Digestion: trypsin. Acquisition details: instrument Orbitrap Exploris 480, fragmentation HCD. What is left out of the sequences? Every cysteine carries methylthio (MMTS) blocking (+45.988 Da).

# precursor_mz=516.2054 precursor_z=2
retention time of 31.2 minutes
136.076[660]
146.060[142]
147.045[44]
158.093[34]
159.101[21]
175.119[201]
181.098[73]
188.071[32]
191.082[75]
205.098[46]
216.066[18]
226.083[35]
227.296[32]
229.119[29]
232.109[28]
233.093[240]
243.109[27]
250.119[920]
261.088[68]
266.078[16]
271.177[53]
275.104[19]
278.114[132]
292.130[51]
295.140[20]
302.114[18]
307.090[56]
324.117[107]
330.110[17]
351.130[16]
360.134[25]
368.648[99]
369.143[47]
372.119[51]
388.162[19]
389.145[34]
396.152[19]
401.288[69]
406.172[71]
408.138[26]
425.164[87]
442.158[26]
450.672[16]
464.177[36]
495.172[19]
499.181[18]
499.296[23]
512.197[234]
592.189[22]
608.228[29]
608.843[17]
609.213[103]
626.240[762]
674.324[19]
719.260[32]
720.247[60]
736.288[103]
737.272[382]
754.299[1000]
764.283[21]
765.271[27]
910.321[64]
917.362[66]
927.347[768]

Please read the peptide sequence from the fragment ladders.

In neutral form, the 2+ precursor at m/z 516.2054 has a mass of 1030.396 Da.

Series: y; read from: C-terminus; start: water plus a proton (19.018):
y1 175.119: +156.101 = R
y2 324.117: +148.998 = C(+45.99)
y3 425.164: +101.047 = T
y4 512.197: +87.033 = S
y5 626.240: +114.043 = N
y6 754.299: +128.059 = Q
y7 917.362: +163.063 = Y
From the last y ion to the intact peptide (MH+): 114.04 = N

From a start of one proton (1.007), the b ions read from the N-terminal end:
b2 278.114: +277.107 = tentatively C(+45.99) + K, or N + Y, order unknown
b3 406.172: +128.058 = Q

The spectrum matches NYQNSTCR, whose calculated mass is 1030.396 Da.

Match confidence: secure, 99%
Ion assignments: 175.119 = y1, 324.117 = y2, 425.164 = y3, 512.197 = y4, 626.240 = y5, 754.299 = y6, 917.362 = y7, 278.114 = b2, 406.172 = b3, 158.093 = y1-NH3, 307.090 = y2-NH3, 408.138 = y3-NH3, 495.172 = y4-NH3, 608.228 = y5-H2O, 609.213 = y5-NH3, 736.288 = y6-H2O, 737.272 = y6-NH3, 368.648 = y6-H2O^2+, 369.143 = y6-NH3^2+, 450.672 = y7-NH3^2+, 261.088 = b2-NH3, 388.162 = b3-H2O, 389.145 = b3-NH3, 250.119 = a2, 243.109 = int(QN), 292.130 = int(YQ), 136.076 = imm Y